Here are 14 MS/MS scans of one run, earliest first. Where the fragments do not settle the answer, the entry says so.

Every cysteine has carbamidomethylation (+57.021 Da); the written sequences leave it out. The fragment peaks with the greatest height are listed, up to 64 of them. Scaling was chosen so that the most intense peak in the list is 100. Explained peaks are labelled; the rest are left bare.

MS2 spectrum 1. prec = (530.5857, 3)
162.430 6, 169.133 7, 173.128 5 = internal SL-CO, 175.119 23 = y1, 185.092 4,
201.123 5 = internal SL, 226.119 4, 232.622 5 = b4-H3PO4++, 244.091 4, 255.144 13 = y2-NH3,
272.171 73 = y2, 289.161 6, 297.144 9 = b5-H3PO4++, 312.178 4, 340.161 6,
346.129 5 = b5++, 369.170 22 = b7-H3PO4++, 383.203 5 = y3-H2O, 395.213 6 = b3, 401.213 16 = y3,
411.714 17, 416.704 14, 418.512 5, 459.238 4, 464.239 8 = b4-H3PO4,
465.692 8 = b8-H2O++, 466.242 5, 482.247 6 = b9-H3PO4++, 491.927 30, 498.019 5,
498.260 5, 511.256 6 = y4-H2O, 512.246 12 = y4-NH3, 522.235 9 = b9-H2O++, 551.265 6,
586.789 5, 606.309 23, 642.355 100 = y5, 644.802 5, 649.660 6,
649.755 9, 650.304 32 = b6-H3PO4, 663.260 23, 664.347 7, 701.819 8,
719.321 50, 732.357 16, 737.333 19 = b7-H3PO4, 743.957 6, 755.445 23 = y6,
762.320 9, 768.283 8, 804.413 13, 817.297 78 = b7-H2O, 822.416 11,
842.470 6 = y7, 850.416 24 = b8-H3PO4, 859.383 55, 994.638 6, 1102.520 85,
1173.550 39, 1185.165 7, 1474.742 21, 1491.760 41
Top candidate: RTHS[Phospho]EGSLLQEPR
Confidence: very likely
Chemical formula: C62H105N22O25P
Matched intensity: 47%
Precursor neutral mass: 1588.735 Da

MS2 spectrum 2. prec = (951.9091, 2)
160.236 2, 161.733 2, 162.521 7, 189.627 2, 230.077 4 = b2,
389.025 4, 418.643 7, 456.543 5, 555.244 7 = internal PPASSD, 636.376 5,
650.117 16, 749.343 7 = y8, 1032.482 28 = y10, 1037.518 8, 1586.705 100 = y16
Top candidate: NDSPPASSDPWGGSSNAEK
Confidence: toss-up
Precursor neutral mass: 1901.804 Da

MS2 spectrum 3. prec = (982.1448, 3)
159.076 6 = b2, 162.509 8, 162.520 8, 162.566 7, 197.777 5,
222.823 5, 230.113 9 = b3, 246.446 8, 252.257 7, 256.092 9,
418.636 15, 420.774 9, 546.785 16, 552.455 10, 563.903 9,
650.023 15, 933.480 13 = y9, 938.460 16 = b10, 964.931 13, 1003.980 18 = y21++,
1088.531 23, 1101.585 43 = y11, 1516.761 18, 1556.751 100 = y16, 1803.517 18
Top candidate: SAAAPPKEDAPPANAPDGDAPAEGTATVVEK
Confidence: toss-up
Precursor neutral mass: 2943.413 Da

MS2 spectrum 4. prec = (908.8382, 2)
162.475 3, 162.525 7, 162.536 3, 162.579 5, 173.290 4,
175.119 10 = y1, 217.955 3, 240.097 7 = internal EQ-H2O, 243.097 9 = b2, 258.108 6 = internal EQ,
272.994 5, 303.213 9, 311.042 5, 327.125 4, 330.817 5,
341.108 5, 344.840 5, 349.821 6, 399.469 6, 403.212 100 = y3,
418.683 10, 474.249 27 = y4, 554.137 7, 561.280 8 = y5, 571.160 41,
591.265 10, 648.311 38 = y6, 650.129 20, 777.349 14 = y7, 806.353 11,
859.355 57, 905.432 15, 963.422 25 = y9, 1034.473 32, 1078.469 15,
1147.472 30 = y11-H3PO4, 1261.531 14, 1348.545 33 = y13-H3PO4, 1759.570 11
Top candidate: [Acetyl]-AEQSNS[Phospho]DGEESSAPMR
Confidence: very likely
Also possible: [Acetyl]-AEQS[Phospho]NSDGEESSAPMR [long shot]
The peaks do not settle the modification site.
Chemical formula: C66H106N21O35PS
Matched intensity: 49%
Precursor neutral mass: 1815.662 Da

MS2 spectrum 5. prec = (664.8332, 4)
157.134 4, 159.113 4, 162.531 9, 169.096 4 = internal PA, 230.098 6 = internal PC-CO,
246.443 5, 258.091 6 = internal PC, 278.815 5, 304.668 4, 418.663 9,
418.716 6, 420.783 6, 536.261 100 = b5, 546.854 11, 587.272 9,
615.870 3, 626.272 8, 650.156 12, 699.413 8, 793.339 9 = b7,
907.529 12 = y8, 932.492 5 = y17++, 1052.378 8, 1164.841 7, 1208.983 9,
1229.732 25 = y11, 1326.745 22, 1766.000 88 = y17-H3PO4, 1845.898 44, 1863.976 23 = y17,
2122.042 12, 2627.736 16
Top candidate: HGPPFPCPATTPS[Phospho]PPKPAPELKPR
Confidence: long shot
Also possible: HGPPFPCPATT[Phospho]PSPPKPAPELKPR [long shot]; HGPPFPCPAT[Phospho]TPSPPKPAPELKPR [long shot]
The peaks do not settle the modification site.
Precursor neutral mass: 2655.304 Da

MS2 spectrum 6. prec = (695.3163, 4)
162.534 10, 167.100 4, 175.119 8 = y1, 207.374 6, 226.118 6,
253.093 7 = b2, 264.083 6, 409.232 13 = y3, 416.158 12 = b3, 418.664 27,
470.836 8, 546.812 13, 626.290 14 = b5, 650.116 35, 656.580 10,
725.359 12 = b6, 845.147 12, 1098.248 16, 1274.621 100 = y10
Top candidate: DHYPLVEEDYQDPYQDAYKPHR
Confidence: very likely
Chemical formula: C125H172N32O41
Matched intensity: 52%
Protein: Voltage-dependent L-type calcium channel subunit beta-2 (LOC113053056, A0A6P6KMH2)
Precursor neutral mass: 2777.236 Da

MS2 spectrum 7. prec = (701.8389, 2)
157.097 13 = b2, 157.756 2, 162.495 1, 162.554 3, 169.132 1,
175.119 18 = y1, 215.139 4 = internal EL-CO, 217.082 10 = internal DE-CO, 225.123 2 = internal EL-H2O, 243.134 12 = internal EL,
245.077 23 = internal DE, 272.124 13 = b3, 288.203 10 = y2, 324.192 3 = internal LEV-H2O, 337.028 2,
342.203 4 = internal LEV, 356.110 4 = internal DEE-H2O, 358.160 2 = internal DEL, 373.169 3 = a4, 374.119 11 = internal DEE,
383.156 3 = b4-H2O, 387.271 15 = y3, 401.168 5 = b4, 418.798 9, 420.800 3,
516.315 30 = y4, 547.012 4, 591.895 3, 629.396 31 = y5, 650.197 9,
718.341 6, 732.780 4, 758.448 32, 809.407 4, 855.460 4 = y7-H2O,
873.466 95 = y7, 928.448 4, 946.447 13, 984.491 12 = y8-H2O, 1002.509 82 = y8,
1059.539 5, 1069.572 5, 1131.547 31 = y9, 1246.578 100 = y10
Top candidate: GVDEEDELEVLR
Confidence: near certain
Chemical formula: C58H95N15O25
Matched intensity: 83%
Precursor neutral mass: 1401.663 Da

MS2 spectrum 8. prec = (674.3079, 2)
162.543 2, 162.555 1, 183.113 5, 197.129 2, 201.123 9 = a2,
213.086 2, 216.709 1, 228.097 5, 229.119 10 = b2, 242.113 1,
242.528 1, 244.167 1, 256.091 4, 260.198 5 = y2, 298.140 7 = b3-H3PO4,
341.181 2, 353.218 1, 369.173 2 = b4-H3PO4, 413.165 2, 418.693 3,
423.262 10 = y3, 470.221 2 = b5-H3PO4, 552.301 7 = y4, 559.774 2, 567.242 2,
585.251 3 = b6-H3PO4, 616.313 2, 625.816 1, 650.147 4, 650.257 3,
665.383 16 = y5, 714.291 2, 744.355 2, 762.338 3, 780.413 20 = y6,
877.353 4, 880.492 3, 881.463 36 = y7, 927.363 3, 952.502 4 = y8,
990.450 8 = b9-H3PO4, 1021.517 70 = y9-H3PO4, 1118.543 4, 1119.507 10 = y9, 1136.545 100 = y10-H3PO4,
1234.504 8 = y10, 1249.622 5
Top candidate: IDS[Phospho]ATDLEYLK
Confidence: near certain
Chemical formula: C56H91N12O24P
Matched intensity: 82%
Precursor neutral mass: 1346.601 Da

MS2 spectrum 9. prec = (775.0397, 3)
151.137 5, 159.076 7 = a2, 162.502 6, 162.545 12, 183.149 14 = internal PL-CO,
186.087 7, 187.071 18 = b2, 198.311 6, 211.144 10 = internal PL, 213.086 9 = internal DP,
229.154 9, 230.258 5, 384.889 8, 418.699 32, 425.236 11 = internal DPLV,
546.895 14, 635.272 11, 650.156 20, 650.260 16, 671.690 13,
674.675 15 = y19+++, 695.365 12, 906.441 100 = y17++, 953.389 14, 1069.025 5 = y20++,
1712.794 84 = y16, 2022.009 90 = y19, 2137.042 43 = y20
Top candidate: GEDPLVDDQSDHDINSVAGVLK
Confidence: toss-up
Precursor neutral mass: 2322.097 Da

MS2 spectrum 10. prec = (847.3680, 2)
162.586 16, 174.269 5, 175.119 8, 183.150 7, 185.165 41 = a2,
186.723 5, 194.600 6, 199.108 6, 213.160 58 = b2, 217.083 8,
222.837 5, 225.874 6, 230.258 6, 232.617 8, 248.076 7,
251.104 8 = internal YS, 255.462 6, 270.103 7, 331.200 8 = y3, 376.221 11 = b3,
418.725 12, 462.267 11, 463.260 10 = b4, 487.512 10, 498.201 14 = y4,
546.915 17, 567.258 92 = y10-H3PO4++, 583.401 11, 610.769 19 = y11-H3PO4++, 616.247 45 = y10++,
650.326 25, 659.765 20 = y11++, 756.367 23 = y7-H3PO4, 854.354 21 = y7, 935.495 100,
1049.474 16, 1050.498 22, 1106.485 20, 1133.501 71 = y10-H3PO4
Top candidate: VLYSPIS[Phospho]PCVS[Phospho]PSK
Confidence: likely
Also possible: VLYSPIS[Phospho]PCVSPS[Phospho]K [long shot]
The peaks do not settle the modification site.
Precursor neutral mass: 1692.721 Da

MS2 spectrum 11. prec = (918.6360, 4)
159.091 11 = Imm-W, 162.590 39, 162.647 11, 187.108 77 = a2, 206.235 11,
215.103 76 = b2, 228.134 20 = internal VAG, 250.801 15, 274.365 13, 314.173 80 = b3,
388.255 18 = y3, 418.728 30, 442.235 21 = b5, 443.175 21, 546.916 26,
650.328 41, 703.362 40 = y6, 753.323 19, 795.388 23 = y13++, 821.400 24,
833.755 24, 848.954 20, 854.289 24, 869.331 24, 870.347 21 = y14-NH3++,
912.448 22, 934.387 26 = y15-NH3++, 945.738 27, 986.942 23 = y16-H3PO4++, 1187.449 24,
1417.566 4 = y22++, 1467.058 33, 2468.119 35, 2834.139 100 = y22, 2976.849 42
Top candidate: DVVAGAVEPTDEECEWQS[Phospho]DREEEDLAEDLQK
Confidence: toss-up
Also possible: DVVAGAVEPT[Phospho]DEECEWQSDREEEDLAEDLQK [long shot]
The peaks do not settle the modification site.
Precursor neutral mass: 3670.515 Da

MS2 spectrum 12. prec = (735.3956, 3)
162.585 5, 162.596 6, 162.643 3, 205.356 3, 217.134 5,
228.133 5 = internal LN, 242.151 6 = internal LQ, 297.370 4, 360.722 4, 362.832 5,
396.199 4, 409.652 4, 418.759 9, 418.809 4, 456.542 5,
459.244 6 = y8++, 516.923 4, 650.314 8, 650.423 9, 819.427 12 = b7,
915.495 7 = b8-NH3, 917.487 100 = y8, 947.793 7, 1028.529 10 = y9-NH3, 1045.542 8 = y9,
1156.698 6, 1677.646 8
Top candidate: LTLNTFELQVQPFAVQNNK
Confidence: long shot
Also possible: LTINTFELQVQPFAVQNNK [long shot]
I/L variants: identical fragment masses.
Precursor neutral mass: 2203.165 Da

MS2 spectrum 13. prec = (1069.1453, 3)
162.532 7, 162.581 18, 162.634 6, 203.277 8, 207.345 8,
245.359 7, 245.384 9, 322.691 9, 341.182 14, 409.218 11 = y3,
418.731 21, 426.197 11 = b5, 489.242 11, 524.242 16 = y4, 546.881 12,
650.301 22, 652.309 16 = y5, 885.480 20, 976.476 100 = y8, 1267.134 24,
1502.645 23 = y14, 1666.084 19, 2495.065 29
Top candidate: [Gln->pyro-Glu]-QSGLGSQCAGLFSTNVLGGSS[Phospho]SAPNLQDYAR
Confidence: long shot
Also possible: [Gln->pyro-Glu]-QSGLGSQCAGLFSTNVLGGS[Phospho]SSAPNLQDYAR [long shot]; [Gln->pyro-Glu]-QSGLGSQCAGLFSTNVLGGSSS[Phospho]APNLQDYAR [long shot]
The peaks do not settle the modification site.
Precursor neutral mass: 3204.414 Da

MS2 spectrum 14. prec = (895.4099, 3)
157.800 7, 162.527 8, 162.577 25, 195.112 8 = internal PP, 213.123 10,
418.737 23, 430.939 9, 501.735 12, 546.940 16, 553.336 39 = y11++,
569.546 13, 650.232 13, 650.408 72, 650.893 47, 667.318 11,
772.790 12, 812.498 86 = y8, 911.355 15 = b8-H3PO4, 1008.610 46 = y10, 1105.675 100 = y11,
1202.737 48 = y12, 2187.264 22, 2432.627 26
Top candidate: S[Phospho]EIS[Phospho]LDGFSECPPPPVPVVLTGAR
Confidence: toss-up
Also possible: S[Phospho]EISLDGFS[Phospho]ECPPPPVPVVLTGAR [long shot]
The peaks do not settle the modification site.
Precursor neutral mass: 2683.208 Da

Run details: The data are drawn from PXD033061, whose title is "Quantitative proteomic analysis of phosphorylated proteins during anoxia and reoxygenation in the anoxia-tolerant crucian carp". Species: Carassius carassius. Sample conditions: material: brain; extract: phosphopeptides (TiO2 enrichment). Protease for the digest: trypsin. Instrument used: Q Exactive.